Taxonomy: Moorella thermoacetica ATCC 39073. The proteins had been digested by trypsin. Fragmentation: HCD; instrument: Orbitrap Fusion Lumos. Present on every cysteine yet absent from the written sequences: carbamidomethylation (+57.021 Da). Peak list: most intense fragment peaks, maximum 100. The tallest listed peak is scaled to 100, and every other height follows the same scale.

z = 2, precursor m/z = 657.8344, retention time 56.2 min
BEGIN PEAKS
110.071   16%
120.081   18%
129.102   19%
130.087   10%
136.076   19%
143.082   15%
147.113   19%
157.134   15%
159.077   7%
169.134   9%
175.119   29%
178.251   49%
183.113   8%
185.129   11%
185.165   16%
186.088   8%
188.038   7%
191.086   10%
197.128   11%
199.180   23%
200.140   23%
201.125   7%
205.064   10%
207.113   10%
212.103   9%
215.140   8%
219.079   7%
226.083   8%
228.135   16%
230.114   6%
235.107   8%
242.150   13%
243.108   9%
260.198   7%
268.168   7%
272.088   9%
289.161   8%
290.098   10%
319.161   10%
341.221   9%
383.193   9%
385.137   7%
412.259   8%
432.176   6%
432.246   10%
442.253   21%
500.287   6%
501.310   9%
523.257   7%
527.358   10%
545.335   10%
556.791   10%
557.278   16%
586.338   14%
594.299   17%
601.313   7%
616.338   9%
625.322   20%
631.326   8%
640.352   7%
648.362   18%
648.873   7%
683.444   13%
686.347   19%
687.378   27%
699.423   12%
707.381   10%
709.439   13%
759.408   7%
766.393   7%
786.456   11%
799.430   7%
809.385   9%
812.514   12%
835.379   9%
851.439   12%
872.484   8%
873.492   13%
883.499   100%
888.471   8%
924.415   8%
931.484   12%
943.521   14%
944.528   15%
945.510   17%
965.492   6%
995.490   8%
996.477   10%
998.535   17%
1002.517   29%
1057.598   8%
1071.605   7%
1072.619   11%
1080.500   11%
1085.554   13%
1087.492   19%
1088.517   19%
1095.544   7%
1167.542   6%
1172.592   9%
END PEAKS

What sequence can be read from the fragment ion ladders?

The precursor, m/z 657.8344 with charge state 2+, has neutral mass 1313.654 Da.

With water plus a proton (19.018) as the starting point, the y ladder from the C-terminus reads:
y1 175.119: +156.101 = R
y2 289.161: +114.042 = N
y4 501.310: +212.149 = a gap (could be L/I + V, in either order)
y5 616.338: +115.028 = D
y6 687.378: +71.040 = A
y7 786.456: +99.078 = V
y8 883.499: +97.043 = P
y9 998.535: +115.036 = D
y10 1085.554: +87.019 = S
y11 1172.592: +87.038 = S
Beyond the last y ion, up to the whole peptide (MH+): 142.07 = possibly A + A

b ladder, read from the N-terminal end, beginning with a proton (1.007):
b2 143.082: +142.075 = possibly A + A
b3 230.114: +87.032 = S
b5 432.176: +202.062 = a gap (could be A + M, or D + S, in either order)

These steps get as far as [142.075]SSDPVAD[212.149]NR, leaving the gaps open.

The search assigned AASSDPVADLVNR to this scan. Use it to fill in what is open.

142.075 Da is AA, whose residues add up to 142.074.
212.149 Da is LV, whose residues add up to 212.152.
Whole peptide: calculated 1313.658 Da, measured 1313.654.

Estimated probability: 99%
Labelled peaks: 143.08 -> b2 | 175.12 -> y1 | 212.10 -> b3-H2O | 230.11 -> b3 | 268.17 -> internal PVA | 272.09 -> internal SSD-H2O | 289.16 -> y2 | 290.10 -> internal SSD | 383.19 -> internal DPVA | 432.18 -> b5 | 442.25 -> y8 2+ | 501.31 -> y4 | 616.34 -> y5 | 687.38 -> y6 | 786.46 -> y7 | 883.50 -> y8 | 998.54 -> y9 | 1085.55 -> y10 | 1172.59 -> y11